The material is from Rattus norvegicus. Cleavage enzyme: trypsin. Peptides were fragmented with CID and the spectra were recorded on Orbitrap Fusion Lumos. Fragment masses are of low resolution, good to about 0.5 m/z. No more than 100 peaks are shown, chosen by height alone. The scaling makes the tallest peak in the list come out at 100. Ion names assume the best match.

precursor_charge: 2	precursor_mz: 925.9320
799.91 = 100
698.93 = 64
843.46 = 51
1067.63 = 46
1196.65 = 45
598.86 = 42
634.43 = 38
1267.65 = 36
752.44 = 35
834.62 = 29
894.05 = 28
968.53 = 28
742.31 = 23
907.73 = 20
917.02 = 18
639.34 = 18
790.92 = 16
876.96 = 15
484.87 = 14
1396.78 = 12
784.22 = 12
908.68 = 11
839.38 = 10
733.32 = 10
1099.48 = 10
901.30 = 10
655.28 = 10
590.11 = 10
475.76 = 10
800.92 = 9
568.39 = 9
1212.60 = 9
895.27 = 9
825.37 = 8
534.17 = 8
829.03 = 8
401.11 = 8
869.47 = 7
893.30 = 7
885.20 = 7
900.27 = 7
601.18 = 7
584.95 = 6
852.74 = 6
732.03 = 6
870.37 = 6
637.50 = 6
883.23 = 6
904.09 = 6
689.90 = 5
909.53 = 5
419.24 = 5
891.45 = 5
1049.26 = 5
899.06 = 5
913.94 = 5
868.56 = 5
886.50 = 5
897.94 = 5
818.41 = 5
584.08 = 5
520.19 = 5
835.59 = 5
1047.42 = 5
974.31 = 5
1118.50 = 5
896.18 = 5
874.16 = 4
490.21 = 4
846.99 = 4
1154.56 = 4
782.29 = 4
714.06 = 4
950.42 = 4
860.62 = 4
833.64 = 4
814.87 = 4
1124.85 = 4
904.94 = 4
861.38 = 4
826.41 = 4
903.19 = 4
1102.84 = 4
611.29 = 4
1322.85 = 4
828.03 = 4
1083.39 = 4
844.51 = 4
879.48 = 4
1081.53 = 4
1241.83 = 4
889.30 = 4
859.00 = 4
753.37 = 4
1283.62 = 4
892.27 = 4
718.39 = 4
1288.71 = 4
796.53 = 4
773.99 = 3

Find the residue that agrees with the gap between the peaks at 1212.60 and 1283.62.
The residue mass of alanine (A) is 71.04, which matches the gap of 71.02.

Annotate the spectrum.
mz,ion
655.28,y6
784.22,y7
1099.48,y10
1212.60,y11
1283.62,y12
568.39,b3
639.34,b4
752.44,b5
839.38,b6
968.53,b7
484.87,b7 2+
1067.63,b8
1196.65,b9
598.86,b9 2+
1267.65,b10
634.43,b10 2+
1396.78,b11
698.93,b11 2+
799.91,b13 2+
843.46,b14 2+
1081.53,y10-H2O
950.42,b7-H2O
611.29,a4
917.02,prec-H2O 2+
753.37,b5 isotope

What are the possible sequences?
* (tmt)-SNHALSEVEAESDSF - 99%